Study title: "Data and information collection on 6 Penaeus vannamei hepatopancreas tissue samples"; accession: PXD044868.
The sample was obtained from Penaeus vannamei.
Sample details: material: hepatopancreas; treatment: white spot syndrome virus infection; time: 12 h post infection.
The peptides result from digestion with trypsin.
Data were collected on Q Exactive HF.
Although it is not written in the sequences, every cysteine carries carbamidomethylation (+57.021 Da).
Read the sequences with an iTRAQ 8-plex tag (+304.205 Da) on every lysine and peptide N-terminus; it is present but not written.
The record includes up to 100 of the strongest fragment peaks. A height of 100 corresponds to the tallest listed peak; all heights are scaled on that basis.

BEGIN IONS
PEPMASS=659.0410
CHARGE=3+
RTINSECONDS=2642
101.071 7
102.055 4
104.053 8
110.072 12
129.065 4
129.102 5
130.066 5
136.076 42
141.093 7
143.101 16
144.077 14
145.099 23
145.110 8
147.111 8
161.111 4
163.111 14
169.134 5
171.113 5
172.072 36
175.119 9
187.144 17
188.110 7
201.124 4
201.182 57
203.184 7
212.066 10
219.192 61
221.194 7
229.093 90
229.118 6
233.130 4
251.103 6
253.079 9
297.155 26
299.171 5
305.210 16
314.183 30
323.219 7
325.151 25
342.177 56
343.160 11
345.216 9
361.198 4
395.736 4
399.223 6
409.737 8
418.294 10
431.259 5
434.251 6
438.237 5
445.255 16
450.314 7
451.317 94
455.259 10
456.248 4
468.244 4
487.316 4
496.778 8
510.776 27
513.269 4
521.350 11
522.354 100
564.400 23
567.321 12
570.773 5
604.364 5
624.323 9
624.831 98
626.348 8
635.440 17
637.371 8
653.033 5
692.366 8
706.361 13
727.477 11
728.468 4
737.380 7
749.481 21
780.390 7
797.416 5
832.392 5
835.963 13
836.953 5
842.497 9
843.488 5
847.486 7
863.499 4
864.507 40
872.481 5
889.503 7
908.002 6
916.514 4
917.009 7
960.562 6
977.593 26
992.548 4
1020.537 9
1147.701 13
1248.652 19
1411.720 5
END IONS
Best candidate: IRDEAMLDYLK (0.99)
Molecular formula: C74[13C]14H147N21[15N]2O25S; Calculated monoisotopic mass: 1974.1070 Da; Mass error: -2.9 ppm; Bonds covered: 9 of 10; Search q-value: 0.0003; Measured neutral mass: 1974.101 Da; Stretches of unproven order: R2-D3
Annotated peaks: 624.831 is b8++; 451.317 is y1; 136.076 is immonium Y; 510.776 is b6++; 564.400 is y2; 1248.652 is b8; 305.210 is intact tag; 445.255 is b5++; 706.361 is b9++; 567.321 is b7++; 418.294 is b1; 1020.537 is b6; 842.497 is y4; 345.216 is b3++; 409.737 is b4++; 692.366 is y9-H2O++; 104.053 is immonium M; 889.503 is b5; 1411.720 is b9; 872.481 is b5-NH3; 653.033 is parent-H2O+++; 102.055 is immonium E; 992.548 is a6